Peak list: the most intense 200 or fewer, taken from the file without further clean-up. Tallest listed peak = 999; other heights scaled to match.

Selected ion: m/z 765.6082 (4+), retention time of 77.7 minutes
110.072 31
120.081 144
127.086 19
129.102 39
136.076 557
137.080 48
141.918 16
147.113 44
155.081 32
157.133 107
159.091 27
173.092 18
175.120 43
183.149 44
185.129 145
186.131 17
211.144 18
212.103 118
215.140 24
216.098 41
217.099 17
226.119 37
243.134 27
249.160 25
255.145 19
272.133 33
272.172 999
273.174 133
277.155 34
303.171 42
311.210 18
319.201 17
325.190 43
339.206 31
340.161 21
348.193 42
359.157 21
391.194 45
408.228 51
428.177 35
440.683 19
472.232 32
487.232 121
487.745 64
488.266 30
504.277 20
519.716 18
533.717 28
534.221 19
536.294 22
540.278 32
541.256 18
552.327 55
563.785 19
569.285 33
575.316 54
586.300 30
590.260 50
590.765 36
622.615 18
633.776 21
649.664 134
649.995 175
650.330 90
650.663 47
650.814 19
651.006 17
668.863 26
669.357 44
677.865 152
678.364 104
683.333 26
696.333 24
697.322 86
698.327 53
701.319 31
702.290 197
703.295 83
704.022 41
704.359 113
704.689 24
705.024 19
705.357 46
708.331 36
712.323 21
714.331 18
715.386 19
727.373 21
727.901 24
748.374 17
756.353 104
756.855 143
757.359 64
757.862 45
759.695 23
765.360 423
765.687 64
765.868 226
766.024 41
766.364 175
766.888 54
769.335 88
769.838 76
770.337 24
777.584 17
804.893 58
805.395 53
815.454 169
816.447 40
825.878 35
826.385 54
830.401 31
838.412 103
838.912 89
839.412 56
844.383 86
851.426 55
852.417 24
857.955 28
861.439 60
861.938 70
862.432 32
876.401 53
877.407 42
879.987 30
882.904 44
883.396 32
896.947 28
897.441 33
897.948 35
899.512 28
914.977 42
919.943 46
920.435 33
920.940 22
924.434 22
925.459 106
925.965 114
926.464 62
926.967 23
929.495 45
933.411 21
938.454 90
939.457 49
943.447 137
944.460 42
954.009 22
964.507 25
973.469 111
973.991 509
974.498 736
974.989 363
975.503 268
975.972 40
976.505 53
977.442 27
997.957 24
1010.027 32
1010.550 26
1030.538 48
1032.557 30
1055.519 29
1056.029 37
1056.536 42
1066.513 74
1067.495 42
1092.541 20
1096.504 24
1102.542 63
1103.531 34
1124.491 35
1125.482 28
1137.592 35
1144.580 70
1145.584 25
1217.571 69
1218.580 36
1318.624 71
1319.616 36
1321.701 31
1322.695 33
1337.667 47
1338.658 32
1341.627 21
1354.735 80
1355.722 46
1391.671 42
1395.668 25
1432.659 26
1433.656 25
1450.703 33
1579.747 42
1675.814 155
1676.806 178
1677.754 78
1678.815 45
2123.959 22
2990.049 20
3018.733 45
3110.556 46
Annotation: y1 = 175.120, y3 = 391.194, y4 = 504.277, y5 = 575.316, y6 = 704.359, y7 = 851.426, y8 = 938.454, y9 = 1066.513, b8^2 = 440.683, b9^2 = 533.717, b10^2 = 590.260, b11^2 = 633.776, b14^2 = 769.335, b15^2 = 825.878, b16^2 = 882.904, b17^2 = 933.411, b17^3 = 622.615, y12-H2O = 1391.671, y12-H2O^2 = 696.333, b17-H2O^2 = 924.434, b20-NH3^2 = 1096.504, imm H = 110.072, imm F = 120.081, imm W = 159.091, b9^2 iso1 = 534.221, b10^2 iso1 = 590.765, y6 iso1 = 705.357, b14^2 iso1 = 769.838, b14^2 iso2 = 770.337, b15^2 iso1 = 826.385, y8 iso1 = 939.457
Peptide: HSHPGFGC[Carbamidomethyl]WLSGVDINTQQSFEALSER
Estimated probability: 90%
Formula: C133H195N39O43S
Mass error: +1.5 ppm
Cleavages seen: 16 of 26
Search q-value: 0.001
Cleavage: one end was not made by the enzyme

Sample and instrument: organism=Mus musculus. Sample details: material: primary myoblasts; genotype: floxed control (Tnf flox); time: 2 days differentiation; extract: cytoplasmic protein fraction. The protease here was trypsin. Fragmentation was carried out by HCD, with Orbitrap Exploris 480 as the instrument.